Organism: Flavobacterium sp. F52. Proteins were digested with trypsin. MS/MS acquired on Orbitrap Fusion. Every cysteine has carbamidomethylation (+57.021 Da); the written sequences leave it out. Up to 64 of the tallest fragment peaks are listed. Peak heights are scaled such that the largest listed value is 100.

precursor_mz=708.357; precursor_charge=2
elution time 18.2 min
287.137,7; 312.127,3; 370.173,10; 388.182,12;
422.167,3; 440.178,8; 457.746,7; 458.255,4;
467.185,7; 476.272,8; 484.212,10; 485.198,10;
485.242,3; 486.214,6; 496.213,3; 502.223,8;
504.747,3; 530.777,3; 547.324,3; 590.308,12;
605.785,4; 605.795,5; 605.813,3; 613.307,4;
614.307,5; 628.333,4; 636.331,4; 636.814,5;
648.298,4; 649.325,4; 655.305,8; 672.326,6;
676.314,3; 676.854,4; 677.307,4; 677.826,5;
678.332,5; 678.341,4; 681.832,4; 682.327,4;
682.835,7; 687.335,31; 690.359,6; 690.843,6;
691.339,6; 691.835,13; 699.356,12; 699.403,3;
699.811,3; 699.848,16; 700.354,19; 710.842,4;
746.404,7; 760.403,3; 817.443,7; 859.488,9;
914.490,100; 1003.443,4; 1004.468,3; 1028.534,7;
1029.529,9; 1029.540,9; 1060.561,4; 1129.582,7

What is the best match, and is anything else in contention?
1. TANTNPNLNTDLK (prob. 99%)

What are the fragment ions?
476.272: y4
590.308: y5
817.443: y7
914.490: y8
457.746: y8²⁺
1028.534: y9
1129.582: y10
287.137: b3
388.182: b4
502.223: b5
458.255: y4-H2O
613.307: y11-H2O²⁺
649.325: y12-NH3²⁺
370.173: b4-H2O
484.212: b5-H2O
485.198: b5-NH3
699.356: precursor-H2O²⁺
699.848: precursor-NH3²⁺
655.305: int. PNLNTD
700.354: precursor-NH3²⁺ iso1
1029.529: y9 iso1
1029.540: y9 iso1